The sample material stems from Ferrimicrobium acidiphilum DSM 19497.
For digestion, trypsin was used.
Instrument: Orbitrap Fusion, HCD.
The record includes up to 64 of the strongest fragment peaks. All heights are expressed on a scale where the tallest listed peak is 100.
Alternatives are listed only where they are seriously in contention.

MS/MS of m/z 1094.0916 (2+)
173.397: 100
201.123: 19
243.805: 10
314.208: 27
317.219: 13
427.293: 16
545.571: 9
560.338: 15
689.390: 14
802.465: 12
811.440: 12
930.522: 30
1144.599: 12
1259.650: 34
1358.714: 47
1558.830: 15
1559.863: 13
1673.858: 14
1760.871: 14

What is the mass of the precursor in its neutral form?
2186.169 Da, i.e. (m/z − 1.00728) × 2.

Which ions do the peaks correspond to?
y3 = 317.219, y6 = 560.338, y7 = 689.390, y8 = 802.465, y10 = 930.522, y13 = 1259.650, y14 = 1358.714, y16 = 1558.830, y17 = 1673.858, y18 = 1760.871, b2 = 201.123, b3 = 314.208, b4 = 427.293

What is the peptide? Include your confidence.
{"SIILSDSIVDDVGAIEGSVIGK": 0.99}

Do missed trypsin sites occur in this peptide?
No missed sites.